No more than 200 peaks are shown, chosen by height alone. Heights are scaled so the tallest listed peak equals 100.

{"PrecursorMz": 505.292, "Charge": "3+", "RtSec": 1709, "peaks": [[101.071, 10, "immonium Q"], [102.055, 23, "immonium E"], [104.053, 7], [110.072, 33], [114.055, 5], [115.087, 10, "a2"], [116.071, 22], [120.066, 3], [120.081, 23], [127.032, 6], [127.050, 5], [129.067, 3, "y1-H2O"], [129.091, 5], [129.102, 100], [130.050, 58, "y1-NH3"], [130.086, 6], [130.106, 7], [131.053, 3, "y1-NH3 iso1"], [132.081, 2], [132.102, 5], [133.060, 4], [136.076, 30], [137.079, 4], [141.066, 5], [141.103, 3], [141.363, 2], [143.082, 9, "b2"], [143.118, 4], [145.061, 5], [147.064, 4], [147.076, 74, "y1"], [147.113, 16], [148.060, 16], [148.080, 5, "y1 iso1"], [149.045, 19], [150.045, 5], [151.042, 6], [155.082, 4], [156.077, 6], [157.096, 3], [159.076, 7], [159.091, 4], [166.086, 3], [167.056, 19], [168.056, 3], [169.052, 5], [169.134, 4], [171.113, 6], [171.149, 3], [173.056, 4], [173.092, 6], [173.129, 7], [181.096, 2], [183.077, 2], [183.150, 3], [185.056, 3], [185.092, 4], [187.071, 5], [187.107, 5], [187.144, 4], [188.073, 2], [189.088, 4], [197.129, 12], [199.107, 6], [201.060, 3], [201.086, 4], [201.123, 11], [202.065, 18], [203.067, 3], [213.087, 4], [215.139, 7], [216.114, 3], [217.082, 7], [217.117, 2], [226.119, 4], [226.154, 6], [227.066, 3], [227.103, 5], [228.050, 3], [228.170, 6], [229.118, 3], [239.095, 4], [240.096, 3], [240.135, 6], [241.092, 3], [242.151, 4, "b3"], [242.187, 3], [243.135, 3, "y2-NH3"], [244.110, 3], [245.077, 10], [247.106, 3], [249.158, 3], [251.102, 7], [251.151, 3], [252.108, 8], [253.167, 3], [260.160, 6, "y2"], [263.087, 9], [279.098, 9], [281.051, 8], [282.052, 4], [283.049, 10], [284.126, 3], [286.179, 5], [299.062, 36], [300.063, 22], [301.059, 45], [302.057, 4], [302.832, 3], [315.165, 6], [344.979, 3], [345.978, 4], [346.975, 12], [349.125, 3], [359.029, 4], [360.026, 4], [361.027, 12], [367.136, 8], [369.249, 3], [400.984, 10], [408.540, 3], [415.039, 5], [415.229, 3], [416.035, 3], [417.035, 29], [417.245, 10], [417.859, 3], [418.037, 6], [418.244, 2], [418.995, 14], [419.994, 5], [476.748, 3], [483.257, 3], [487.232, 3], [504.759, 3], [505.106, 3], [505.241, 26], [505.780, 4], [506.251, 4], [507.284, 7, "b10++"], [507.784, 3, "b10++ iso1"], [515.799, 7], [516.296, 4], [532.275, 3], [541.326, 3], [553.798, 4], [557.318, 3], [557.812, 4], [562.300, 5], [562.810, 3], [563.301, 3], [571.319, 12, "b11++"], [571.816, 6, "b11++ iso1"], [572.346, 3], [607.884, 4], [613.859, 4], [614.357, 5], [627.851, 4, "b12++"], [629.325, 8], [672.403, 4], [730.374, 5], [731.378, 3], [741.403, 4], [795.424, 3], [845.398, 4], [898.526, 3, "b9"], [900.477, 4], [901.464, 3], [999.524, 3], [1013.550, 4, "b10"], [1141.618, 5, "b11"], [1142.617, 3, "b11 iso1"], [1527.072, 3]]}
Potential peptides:
#1 AAVKKGTLEDQIIQ (prob. 0.90)
Molecular formula: C66H116N18O22
Cleavages seen: 7 of 13
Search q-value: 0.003
Stretches of unproven order: K4-E9

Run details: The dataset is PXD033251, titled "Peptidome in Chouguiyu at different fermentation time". Taxon: Siniperca chuatsi. Sample conditions: material: fermented fish (Chouguiyu); treatment: spontaneous fermentation; time: 8 days fermentation; extract: peptide extract (0.01 M HCl, ethanol deproteinised). Undigested sample; no protease applied. Spectra were recorded on Q Exactive HF using HCD fragmentation.